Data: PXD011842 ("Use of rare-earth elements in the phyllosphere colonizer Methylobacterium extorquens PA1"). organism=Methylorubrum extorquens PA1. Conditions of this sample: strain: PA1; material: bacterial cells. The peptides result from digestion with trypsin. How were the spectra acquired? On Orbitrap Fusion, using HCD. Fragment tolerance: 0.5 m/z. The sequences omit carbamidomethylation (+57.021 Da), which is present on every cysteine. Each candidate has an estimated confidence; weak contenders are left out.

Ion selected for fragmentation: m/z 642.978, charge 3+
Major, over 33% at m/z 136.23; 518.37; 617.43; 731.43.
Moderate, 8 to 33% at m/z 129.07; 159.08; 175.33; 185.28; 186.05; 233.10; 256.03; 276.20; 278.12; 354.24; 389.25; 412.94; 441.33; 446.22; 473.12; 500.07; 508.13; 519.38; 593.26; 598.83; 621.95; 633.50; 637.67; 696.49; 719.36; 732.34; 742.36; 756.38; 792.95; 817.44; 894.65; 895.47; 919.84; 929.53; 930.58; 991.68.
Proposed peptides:
1. ADGKTPADYNYNVEITR - 0.99
PTMs: none; Theoretical neutral mass: 1925.9119 Da; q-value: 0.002; Source protein: Fructose-1,6-bisphosphate aldolase (fba, A0A1S1NYK5); Position in protein: 110-126; Taxon: Methylorubrum extorquens; Order not shown by the fragments: A1-D8, Y9-Y11, T16-R17
Peak labels:
136.23 → imm. Y
159.08 → a2
276.20 → y2
354.24 → b4-H2O
389.25 → y3
518.37 → y4
519.38 → y4 13C
598.83 → b11²⁺
617.43 → y5
696.49 → b13-H2O²⁺
731.43 → y6
732.34 → y6 13C
756.38 → b8
817.44 → b15-H2O²⁺